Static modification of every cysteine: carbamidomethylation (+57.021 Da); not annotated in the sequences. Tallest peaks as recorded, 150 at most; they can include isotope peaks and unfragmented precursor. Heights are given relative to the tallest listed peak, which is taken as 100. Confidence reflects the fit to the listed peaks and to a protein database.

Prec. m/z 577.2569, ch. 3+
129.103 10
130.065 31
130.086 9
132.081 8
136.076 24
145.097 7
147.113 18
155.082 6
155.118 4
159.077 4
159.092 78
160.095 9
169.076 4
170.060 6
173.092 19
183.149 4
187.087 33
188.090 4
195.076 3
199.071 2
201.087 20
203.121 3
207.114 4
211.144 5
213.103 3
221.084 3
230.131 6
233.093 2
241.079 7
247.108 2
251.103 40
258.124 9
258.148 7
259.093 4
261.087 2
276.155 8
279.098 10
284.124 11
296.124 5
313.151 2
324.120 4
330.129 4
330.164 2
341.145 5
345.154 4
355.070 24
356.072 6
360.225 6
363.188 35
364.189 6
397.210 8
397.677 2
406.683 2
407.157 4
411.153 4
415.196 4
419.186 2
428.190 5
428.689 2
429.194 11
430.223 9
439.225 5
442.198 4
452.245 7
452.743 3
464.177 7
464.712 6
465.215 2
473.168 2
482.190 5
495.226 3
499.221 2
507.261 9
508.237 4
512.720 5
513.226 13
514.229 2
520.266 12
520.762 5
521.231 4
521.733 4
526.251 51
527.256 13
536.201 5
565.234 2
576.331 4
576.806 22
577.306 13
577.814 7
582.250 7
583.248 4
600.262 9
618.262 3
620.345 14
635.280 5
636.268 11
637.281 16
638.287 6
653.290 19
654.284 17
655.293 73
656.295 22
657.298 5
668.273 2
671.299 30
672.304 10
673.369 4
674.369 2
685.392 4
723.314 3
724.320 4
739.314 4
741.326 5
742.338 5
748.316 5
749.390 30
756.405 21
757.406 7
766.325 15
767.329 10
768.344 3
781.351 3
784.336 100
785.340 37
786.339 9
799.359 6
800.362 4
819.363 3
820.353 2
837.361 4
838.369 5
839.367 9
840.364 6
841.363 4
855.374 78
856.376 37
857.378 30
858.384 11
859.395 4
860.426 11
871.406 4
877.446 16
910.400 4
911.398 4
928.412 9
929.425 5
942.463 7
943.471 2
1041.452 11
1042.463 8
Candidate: ATQTESAWAEEYSEK (confidence 0.99)
Calculated mass: 1728.7479 Da
Intensity explained: 60%
Bond coverage: 10 of 14
Source protein: Protein FAM117B (FAM117B, Q6P1L5)
Position in protein: 249-263
Organism: Homo sapiens
Neutral mass: 1728.749 Da
Annotation:
- y1, 147.113
- y2, 276.155
- y3, 363.188
- y4, 526.251
- y5, 655.293
- y6, 784.336
- y7, 855.374
- y7++, 428.190
- y8, 1041.452
- y8++, 521.231
- y10++, 600.262
- b2, 173.092
- y1-H2O, 129.103
- y1-NH3, 130.086
- y2-H2O, 258.148
- y4-H2O, 508.237
- y5-H2O, 637.281
- y6-H2O, 766.325
- y7-H2O, 837.361
- y7-H2O++, 419.186
- y8-NH3++, 512.720
- b2-H2O, 155.082
- b3-NH3, 284.124
- b5-H2O, 513.226
- b7-H2O, 671.299
- b9-H2O, 928.412
- a2, 145.097
- int SA, 159.077
- int AE, 201.087
- int AW-CO, 230.131
- int YS-H2O, 233.093
- int YS, 251.103
- int AW, 258.124
- int EE, 259.093
- int AEE, 330.129
- int SAW, 345.154
- immonium Y, 136.076
- immonium W, 159.092
- immonium W isotope, 160.095
- y3 isotope, 364.189
- y7++ isotope, 428.689
- b5-H2O isotope, 514.229
- y8++ isotope, 521.733
- y4 isotope, 527.256
- y5-H2O isotope, 638.287
- y5 isotope, 656.295
- y5 2nd isotope, 657.298
- b7-H2O isotope, 672.304
- y6-H2O isotope, 767.329
- y6 isotope, 785.340
- y6 2nd isotope, 786.339
- y7 isotope, 856.376
- y7 2nd isotope, 857.378
- y7 3rd isotope, 858.384
- y8 isotope, 1042.463

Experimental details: Organism: Homo sapiens. Proteolysis: trypsin. Fragmentation was done with HCD.